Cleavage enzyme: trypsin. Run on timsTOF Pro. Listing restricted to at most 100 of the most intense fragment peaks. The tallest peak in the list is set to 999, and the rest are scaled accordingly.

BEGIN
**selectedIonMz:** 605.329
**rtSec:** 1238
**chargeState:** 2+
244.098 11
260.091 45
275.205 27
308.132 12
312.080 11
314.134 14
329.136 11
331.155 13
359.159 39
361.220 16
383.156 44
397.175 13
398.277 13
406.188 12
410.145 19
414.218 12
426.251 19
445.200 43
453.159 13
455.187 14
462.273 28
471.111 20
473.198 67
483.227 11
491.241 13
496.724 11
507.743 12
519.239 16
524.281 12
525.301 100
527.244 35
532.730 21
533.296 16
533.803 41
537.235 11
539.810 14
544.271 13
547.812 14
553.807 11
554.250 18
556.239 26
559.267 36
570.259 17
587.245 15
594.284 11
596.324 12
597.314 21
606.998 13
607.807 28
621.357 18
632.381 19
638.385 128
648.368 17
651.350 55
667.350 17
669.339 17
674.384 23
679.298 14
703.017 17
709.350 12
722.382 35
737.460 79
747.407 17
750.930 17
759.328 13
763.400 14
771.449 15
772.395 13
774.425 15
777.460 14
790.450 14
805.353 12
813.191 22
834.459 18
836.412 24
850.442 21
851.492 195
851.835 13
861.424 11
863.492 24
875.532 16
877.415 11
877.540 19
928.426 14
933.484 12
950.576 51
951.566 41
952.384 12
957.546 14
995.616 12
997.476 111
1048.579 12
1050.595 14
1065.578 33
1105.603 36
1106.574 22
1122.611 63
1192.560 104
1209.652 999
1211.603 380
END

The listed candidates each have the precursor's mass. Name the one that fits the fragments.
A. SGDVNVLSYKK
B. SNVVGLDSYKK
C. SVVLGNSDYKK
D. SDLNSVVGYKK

It's A: SGDVNVLSYKK. Matching the b and y ions to the spectrum gives 14 for A, 4 for B, 3 for C and 3 for D.

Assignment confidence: high, 99%
Labelled peaks:
m/z 260.09: b(3)
m/z 275.21: y(2)
m/z 359.16: b(4)
m/z 426.25: y(7)²⁺
m/z 445.20: a(5)
m/z 455.19: b(5)-H2O
m/z 473.20: b(5)
m/z 525.30: y(4)
m/z 533.30: y(9)²⁺
m/z 554.25: b(6)-H2O
m/z 596.32: precursor-H2O²⁺
m/z 621.36: y(5)-NH3
m/z 638.39: y(5)
m/z 667.35: b(7)-H2O
m/z 737.46: y(6)
m/z 772.40: b(8)
m/z 834.46: y(7)-NH3
m/z 851.49: y(7)
m/z 950.58: y(8)
m/z 1048.58: y(9)-NH3
m/z 1065.58: y(9)
m/z 1105.60: y(10)-NH3
m/z 1122.61: y(10)